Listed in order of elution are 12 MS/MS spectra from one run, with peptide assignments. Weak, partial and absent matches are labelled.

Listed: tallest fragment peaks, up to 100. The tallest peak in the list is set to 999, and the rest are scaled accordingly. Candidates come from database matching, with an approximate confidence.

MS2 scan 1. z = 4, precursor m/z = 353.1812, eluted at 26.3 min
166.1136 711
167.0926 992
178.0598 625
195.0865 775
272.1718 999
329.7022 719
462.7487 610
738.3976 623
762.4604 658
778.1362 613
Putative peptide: GHYQEHVIDRR
Est. probability: 0.90
Modifications: none | Monoisotopic mass: 1408.6960 Da | Precursor mass error: -0.2 ppm | Explained intensity: 52% | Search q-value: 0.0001 | Protein match: Scaffold attachment factor B2 (Safb2, Q80YR5) | Residues: 816-826
Ion assignments: 167.0926 (a2), 195.0865 (b2), 329.7022 (y5^2+), 166.1136 (y2^2+), 462.7487 (y7^2+)

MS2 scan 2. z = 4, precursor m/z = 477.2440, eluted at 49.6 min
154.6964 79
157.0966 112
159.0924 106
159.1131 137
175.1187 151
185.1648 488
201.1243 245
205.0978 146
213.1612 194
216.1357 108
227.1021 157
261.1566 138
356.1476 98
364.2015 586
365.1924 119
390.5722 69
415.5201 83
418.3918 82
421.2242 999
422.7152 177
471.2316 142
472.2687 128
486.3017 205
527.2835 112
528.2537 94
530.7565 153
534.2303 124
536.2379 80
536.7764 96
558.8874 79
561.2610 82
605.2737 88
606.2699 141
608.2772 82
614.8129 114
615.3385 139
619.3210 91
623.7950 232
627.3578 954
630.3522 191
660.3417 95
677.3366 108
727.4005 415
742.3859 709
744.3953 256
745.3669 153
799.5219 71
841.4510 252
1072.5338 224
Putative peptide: FGVLSDSKPEEVKNDNK
Est. probability: 0.90
Modifications: none | Monoisotopic mass: 1904.9480 Da | Precursor mass error: -0.6 ppm | Explained intensity: 10% | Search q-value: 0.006 | Protein match: Nuclear pore complex protein Nup153 (Nup153, E9Q3G8) | Residues: 950-966
Ion assignments: 1072.5338 (y9), 745.3669 (y13^2+), 205.0978 (b2), 261.1566 (y2), 536.7764 (y9^2+), 528.2537 (y9-17^2+), 619.3210 (b6)

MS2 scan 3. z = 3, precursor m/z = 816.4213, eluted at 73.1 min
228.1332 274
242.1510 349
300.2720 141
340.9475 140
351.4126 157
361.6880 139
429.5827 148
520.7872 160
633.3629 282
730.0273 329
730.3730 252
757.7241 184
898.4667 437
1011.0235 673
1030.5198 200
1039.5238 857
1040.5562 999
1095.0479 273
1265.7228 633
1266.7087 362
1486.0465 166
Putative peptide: AAVQGPQGDTQEPKPQVEELGLR
Est. probability: 0.90
Modifications: none | Monoisotopic mass: 2446.2452 Da | Precursor mass error: -1.3 ppm | Explained intensity: 72% | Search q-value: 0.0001 | Protein match: FYVE, RhoGEF and PH domain-containing protein 2 (Fgd2, Q8BY35) | Residues: 429-451
Ion assignments: 1040.5562 (y9), 1039.5238 (y19^2+), 1011.0235 (y18^2+), 1265.7228 (y11), 898.4667 (y16^2+), 242.1510 (b3), 633.3629 (y11^2+), 228.1332 (int. VQ), 1095.0479 (y20-17^2+), 1030.5198 (y19-18^2+), 520.7872 (y9^2+)

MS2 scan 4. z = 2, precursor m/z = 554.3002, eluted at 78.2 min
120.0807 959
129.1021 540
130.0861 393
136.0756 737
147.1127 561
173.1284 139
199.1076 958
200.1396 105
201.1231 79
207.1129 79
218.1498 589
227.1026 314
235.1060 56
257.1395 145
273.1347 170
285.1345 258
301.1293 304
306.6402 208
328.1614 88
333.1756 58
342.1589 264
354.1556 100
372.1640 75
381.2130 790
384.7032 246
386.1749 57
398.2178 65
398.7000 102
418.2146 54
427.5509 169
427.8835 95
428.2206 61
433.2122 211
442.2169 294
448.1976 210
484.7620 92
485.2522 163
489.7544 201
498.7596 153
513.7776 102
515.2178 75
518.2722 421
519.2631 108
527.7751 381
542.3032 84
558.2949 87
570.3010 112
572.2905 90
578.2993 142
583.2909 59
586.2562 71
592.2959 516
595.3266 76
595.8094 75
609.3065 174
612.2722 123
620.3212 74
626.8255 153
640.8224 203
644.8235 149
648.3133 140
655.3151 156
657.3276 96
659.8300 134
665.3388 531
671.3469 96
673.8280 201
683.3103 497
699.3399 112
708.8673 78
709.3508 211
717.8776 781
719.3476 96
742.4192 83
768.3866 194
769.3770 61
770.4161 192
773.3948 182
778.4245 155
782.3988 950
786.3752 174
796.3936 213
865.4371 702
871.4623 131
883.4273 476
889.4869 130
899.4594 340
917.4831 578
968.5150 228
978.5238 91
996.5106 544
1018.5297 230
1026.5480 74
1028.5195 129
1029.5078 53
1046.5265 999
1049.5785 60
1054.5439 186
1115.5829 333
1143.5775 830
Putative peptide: LSELEFEIK
Est. probability: 0.98
Modifications: none | Monoisotopic mass: 1106.5859 Da | Precursor mass error: -0.1 ppm | Explained intensity: 18% | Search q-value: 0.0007 | Protein match: Gag protein (gag, Q7M6U4) | Residues: 168-176
Ion assignments: 120.0807 (F immonium), 381.2130 (y6-17^2+), 147.1127 (y1), 129.1021 (y1-18), 665.3388 (y5), 130.0861 (y1-17), 778.4245 (y6), 648.3133 (y5-17), 173.1284 (a2), 719.3476 (b6), 572.2905 (b5), 201.1231 (b2), 333.1756 (y5^2+)

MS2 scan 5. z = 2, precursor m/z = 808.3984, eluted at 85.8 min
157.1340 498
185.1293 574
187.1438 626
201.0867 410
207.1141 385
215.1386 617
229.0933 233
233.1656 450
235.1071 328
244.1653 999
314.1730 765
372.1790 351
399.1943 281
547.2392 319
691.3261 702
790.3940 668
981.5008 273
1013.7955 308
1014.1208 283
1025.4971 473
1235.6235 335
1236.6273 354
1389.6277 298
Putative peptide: IAELEDRLENEER
Est. probability: 0.90
Modifications: none | Monoisotopic mass: 1614.7849 Da | Precursor mass error: -1.7 ppm | Explained intensity: 24% | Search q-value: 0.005 | Protein match: Cingulin-like protein 1 (Cgnl1, Q6AW69) | Residues: 1151-1163
Ion assignments: 314.1730 (b3), 185.1293 (b2), 157.1340 (a2), 372.1790 (int. ELE), 547.2392 (y4)

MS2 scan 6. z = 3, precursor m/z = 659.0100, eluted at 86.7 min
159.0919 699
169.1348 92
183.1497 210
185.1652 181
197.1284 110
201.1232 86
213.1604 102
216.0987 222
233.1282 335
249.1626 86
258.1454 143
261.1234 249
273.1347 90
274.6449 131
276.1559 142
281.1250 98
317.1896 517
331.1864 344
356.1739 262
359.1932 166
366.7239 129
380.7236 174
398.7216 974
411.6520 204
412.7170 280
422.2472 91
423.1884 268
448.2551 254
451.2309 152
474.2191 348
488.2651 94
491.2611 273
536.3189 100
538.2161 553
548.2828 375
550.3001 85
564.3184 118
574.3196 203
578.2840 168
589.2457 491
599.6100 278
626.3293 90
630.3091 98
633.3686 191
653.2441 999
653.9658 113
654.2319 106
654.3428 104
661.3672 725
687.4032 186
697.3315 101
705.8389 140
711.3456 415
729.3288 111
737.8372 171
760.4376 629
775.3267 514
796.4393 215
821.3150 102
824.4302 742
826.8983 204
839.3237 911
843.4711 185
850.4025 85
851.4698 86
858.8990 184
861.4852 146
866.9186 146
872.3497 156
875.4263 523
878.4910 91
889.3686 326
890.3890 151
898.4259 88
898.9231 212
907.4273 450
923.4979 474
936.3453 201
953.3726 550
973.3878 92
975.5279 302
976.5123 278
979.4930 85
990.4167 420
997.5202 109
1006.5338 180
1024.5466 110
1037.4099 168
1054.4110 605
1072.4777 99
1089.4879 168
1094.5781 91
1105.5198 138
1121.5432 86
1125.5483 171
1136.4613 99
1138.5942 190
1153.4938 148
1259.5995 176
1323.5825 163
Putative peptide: LNGRPITEDEYLENALK
Est. probability: 0.90
Modifications: none | Monoisotopic mass: 1974.0058 Da | Precursor mass error: +1.2 ppm | Explained intensity: 5% | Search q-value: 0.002 | Protein match: Guanylate-binding protein 3 (Gbp3, Q61107) | Residues: 183-199
Ion assignments: 317.1896 (b6-18^2+), 574.3196 (y5), 687.4032 (y6), 1125.5483 (b10), 979.4930 (y8)
Likely interfering peptide: YPIEHGIITNWDDM(ox)EK (3+, m/z 659.64): 261.1234 (b2), 276.1559 (y2), 423.1884 (y3), 538.2161 (y4), 653.2441 (y5), 697.3315 (b6), 839.3237 (y6), 923.4979 (b8), 953.3726 (y7), 1024.5466 (b9), 1054.4110 (y8), 1138.5942 (b10)

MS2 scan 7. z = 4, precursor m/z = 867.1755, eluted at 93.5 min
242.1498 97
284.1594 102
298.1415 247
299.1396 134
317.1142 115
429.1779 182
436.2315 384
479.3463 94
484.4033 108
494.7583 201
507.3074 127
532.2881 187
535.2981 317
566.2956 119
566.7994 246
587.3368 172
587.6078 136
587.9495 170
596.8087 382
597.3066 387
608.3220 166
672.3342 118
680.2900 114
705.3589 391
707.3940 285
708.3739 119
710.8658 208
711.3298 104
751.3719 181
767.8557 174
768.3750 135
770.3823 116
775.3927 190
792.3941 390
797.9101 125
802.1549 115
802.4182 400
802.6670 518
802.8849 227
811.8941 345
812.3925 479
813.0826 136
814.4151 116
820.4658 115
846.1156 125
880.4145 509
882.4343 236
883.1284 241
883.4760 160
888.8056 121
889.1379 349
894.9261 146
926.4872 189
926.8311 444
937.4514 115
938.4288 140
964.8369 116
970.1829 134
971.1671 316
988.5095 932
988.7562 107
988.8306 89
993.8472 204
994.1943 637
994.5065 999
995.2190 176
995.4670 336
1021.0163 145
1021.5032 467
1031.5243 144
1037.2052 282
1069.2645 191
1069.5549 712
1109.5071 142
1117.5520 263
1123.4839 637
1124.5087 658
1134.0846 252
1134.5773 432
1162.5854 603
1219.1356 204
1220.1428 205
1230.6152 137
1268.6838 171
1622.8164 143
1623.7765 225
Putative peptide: RGASHVVLENEIDSDPSLNDSLEPVSPEFQGK
Est. probability: 0.90
Modifications: none | Monoisotopic mass: 3464.6696 Da | Precursor mass error: +1.0 ppm | Explained intensity: 25% | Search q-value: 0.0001 | Protein match: ATP-binding cassette sub-family A member 9 (Abca9, Q8K449) | Residues: 447-478
Ion assignments: 988.5095 (y9), 812.3925 (b15^2+ M+1), 705.3589 (y6), 792.3941 (y7), 597.3066 (b11^2+ M+1), 596.8087 (b11^2+), 811.8941 (b15^2+), 707.3940 (b7), 1117.5520 (y10), 802.8849 (b15-18^2+), 710.8658 (b13^2+), 494.7583 (y9^2+), 532.2881 (b10^2+), 608.3220 (b6), 894.9261 (b17-18^2+), 1109.5071 (b21-18^2+), 1230.6152 (y11), 820.4658 (b8), 284.1594 (int. PVS)

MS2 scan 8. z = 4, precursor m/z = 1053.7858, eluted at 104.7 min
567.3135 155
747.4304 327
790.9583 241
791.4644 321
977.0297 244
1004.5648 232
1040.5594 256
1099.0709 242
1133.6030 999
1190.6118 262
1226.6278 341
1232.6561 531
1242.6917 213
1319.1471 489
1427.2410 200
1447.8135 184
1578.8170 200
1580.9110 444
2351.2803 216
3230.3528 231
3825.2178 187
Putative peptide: KPPVPLDWAEVQSQGEANADQQNEPQLGLKDQQVLDVK
Est. probability: 0.60
Ion assignments: 1133.6030 (b10), 1232.6561 (b11), 1319.1471 (y24^2+), 1580.9110 (y14), 747.4304 (b7), 791.4644 (y14^2+ M+1), 1190.6118 (y21^2+), 1040.5594 (y18^2+), 790.9583 (y14^2+), 1004.5648 (b9), 1242.6917 (y11), 567.3135 (b10^2+)

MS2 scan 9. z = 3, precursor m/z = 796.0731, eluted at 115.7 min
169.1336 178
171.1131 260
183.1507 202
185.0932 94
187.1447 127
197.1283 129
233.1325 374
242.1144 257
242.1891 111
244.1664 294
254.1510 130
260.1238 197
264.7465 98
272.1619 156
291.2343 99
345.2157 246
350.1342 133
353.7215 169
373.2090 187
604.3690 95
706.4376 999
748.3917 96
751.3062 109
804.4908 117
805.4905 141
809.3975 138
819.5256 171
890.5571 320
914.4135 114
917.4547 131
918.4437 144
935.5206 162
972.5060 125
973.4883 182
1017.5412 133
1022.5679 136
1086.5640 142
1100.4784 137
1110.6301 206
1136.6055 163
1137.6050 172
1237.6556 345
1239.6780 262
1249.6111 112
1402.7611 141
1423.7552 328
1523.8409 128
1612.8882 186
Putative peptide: M(ox)LGGNDFLVSVTNSMTVSELKK
Est. probability: 0.90
Modifications: oxidation on M1 | Monoisotopic mass: 2385.1920 Da | Precursor mass error: +2.3 ppm | Explained intensity: 25% | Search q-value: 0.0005 | Protein match: Ubiquitin-like protein ISG15 (Isg15, Q64339) | Residues: 9-30
Ion assignments: 233.1325 (a2), 1237.6556 (y11), 1423.7552 (y13), 1137.6050 (y10 M+1), 1136.6055 (y10), 935.5206 (y8), 1022.5679 (y9), 254.1510 (b3-64), 197.1283 (b2-64), 804.4908 (y7), 751.3062 (b7), 604.3690 (y5)
Likely interfering peptide: TTGIVMDSGDGVTHTVPIYEGYALPHAILR (4+, m/z 796.66): 260.1238 (b3), 373.2090 (b4), 706.4376 (y6), 819.5256 (y7), 890.5571 (y8), 1402.7611 (y12), 1612.8882 (y14)

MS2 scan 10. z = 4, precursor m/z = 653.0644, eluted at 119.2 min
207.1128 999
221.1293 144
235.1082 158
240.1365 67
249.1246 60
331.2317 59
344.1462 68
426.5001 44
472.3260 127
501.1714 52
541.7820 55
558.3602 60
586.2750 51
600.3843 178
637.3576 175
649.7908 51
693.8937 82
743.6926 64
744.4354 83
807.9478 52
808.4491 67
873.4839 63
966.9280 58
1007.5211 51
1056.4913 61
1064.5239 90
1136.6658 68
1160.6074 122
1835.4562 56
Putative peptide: SFFTDDDKQDHLTWEWNLAIK
Est. probability: 0.90
Modifications: none | Monoisotopic mass: 2608.2234 Da | Precursor mass error: +1.9 ppm | Explained intensity: 59% | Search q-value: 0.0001 | Protein match: Rho GDP-dissociation inhibitor 2 (Arhgdib, Q61599) | Residues: 175-195
Ion assignments: 207.1128 (a2), 637.3576 (y10^2+), 235.1082 (b2), 221.1293 (int. FT-28), 1160.6074 (y9), 744.4354 (y6), 873.4839 (y7), 558.3602 (y5), 249.1246 (int. FT), 331.2317 (y3)

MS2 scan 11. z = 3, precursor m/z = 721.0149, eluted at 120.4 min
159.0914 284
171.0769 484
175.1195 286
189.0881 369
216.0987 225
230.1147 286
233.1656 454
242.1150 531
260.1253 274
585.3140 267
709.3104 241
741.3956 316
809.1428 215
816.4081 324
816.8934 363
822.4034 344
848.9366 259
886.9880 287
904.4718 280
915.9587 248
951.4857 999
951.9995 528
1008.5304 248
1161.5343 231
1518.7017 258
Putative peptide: TSAAAQLDELMAHLSEM(ox)QAK
Est. probability: 0.90
Modifications: oxidation on M17 | Monoisotopic mass: 2160.0191 Da | Precursor mass error: +1.7 ppm | Explained intensity: 39% | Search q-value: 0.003 | Protein match: Leupaxin (Lpxn, Q99N69) | Residues: 87-106
Ion assignments: 242.1150 (b3-18), 171.0769 (b2-18), 189.0881 (b2), 822.4034 (y7), 816.4081 (y14^2+), 230.1147 (int. SAA), 260.1253 (b3), 1518.7017 (y13), 709.3104 (y6), 1161.5343 (y10)

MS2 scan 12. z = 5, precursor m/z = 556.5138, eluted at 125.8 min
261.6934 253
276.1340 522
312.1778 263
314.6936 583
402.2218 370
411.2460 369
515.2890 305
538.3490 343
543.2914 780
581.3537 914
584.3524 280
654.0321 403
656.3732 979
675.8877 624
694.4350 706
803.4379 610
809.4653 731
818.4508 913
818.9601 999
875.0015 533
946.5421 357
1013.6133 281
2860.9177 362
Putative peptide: DASRLIFQVLDAVKYLHDLGIVHR
Est. probability: 0.90
Modifications: none | Monoisotopic mass: 2777.5341 Da | Precursor mass error: -0.5 ppm | Explained intensity: 67% | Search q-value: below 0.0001 | Protein match: Calcium/calmodulin-dependent protein kinase type 1 (Camk1, Q91YS8) | Residues: 117-140
Ion assignments: 656.3732 (b6), 581.3537 (y5), 818.4508 (y14^2+), 543.2914 (b5), 809.4653 (y7), 694.4350 (y6), 675.8877 (y11^2+), 803.4379 (b7), 875.0015 (y15^2+), 276.1340 (int. FQ), 402.2218 (b7^2+), 411.2460 (y3), 312.1778 (y2)

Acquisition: organism=Mus musculus. Digestion: trypsin. Spectra from Orbitrap Exploris 480, fragmentation method HCD.